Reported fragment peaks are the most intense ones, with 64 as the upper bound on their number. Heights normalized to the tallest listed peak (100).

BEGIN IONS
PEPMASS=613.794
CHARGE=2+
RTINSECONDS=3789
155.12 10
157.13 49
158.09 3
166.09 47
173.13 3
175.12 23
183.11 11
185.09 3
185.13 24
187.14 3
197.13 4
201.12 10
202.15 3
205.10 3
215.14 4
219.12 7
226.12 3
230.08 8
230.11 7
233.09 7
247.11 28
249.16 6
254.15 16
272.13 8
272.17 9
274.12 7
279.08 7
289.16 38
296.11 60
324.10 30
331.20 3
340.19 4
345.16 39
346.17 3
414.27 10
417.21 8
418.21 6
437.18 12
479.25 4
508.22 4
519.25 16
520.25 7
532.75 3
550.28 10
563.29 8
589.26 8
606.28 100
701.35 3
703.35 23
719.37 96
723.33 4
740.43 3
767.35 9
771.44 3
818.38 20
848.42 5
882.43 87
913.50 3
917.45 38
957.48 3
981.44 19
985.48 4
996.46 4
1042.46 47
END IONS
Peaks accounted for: 175.12 is y1 +R, 289.16 is y2 +N, 519.25 is y4 +TE, 606.28 is y5 +S, 719.37 is y6 +I, 882.43 is y7 +Y, 1042.46 is y8 +C(+57.02), 185.13 is b2 +AL, 345.16 is b3 +C(+57.02), 508.22 is b4 +Y, 158.09 is y1-17, 272.13 is y2-17, 589.26 is y5-17, 701.35 is y6-18, 157.13 is a2, 173.13 is IS-28 internal, 183.11 is IS-18 internal, 201.12 is IS internal, 274.12 is LC(+57.02) internal, 296.11 is C(+57.02)Y-28 internal, 324.10 is C(+57.02)Y internal, 437.18 is LC(+57.02)Y internal
Sequence: ALC(+57.02)YISTENR, 99%
PTMs: carbamidomethylation on C3 | Elemental formula: C51H83N15O18S | Matched intensity: 64% | Bond coverage: 7 of 9 | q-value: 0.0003 | Precursor neutral mass: 1225.573 Da

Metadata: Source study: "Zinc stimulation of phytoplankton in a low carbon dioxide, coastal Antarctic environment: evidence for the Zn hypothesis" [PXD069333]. Proteolysis was carried out with trypsin. Instrument | Orbitrap Fusion.